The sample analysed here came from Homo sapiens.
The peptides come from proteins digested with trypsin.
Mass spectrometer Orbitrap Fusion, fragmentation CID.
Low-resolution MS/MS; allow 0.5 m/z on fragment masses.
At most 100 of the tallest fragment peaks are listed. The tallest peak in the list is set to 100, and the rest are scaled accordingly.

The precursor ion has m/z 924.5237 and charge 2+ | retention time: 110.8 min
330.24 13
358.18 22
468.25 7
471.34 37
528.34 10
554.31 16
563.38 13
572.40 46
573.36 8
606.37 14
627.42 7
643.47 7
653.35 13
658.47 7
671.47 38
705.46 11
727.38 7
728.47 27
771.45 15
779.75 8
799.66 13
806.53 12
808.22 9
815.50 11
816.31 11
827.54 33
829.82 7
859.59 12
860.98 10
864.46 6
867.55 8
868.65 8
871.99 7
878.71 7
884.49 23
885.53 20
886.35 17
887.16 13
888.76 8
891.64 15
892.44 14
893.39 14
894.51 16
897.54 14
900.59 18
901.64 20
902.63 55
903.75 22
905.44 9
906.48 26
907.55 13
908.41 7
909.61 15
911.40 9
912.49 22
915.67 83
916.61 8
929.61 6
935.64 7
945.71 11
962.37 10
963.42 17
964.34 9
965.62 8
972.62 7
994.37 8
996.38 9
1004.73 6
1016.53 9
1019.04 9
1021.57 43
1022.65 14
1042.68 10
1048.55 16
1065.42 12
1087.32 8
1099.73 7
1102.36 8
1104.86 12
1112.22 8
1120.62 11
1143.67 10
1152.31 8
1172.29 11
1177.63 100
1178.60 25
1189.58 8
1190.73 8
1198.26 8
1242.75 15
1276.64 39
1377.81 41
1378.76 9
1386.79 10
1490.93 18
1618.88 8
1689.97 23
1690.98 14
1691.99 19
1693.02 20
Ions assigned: 606.37: y6, 705.46: y7, 806.53: y8, 1021.57: y10, 1120.62: y11, 1177.63: y12, 1276.64: y13, 1377.81: y14, 1490.93: y15, 358.18: b2, 471.34: b3, 572.40: b4, 671.47: b5, 728.47: b6, 827.54: b7, 1042.68: b9, 1143.67: b10, 1242.75: b11, 1386.79: b13, 554.31: b4-H2O, 653.35: b5-H2O, 330.24: a2, 643.47: a5, 900.59: a8, 915.67: prec-H2O++, 573.36: b4 13C, 1022.65: y10 13C, 1178.60: y12 13C, 1378.76: y14 13C
Sequence: (tmt)-GALTVGVTNTVGSSISR
Probability: 99%
PTMs: a TMT 6/10/11-plex tag on the N-terminus; Chemical formula: C75[13C]4H139N22[15N]O27; Calculated monoisotopic mass: 1847.0315 Da; Bonds covered: 10 of 16; Protein match: Glutamine--fructose-6-phosphate aminotransferase [isomerizing] 2 (GFPT2, O94808); Residues whose order the peaks leave open: G1-A2, T8-N9, G12-S13, S14-R17